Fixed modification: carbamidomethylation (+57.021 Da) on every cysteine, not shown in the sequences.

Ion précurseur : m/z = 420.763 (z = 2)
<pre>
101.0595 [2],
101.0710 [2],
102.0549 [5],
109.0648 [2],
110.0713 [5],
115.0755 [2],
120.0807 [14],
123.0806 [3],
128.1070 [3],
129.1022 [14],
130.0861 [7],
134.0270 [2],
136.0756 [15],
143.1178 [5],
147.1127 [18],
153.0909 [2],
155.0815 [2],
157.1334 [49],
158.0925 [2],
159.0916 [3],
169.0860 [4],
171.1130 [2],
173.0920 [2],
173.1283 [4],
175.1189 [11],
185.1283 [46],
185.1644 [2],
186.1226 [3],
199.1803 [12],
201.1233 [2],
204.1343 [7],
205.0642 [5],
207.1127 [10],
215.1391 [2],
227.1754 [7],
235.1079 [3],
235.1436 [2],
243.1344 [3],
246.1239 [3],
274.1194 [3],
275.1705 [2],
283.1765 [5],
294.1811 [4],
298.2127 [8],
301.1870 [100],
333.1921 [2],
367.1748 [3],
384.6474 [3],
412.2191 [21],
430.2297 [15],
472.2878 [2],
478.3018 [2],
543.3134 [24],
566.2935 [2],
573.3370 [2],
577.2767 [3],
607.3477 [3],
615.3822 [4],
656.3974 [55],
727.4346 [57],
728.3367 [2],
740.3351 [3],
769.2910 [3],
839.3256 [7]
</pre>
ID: IALIEPGK - 99%
Elemental formula: C39H69N9O11 | Explained intensity: 74% | Backbone bonds with an ion: 7 of 7 | Measured neutral mass: 839.511 Da | Order taken from the database: none
Fragment annotation:
- 102.05: imm E
- 129.10: y1-H2O
- 130.09: y1-NH3
- 147.11: y1
- 155.08: int(PG)
- 157.13: a2
- 185.13: b2
- 186.12: y2-H2O
- 199.18: int(LI-CO)
- 204.13: y2
- 215.14: int(IE-CO)
- 227.18: int(LI)
- 243.13: int(IE)
- 283.18: y3-H2O
- 298.21: b3
- 301.19: y3
- 412.22: y4-H2O
- 430.23: y4
- 543.31: y5
- 656.40: y6
- 727.43: y7

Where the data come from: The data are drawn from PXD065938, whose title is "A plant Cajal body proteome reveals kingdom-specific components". The sample was obtained from Nicotiana benthamiana. Sample details: material: leaf nuclear fractions and isolated Cajal bodies; extract: fluorescence-activated sorted nuclei and particles, crosslink reversed; method: label-free, Orbitrap Exploris 480, top20 HCD; pooled peak list. Proteolytic enzyme: trypsin. Charge deconvolution was applied to those fragments whose charge was readable.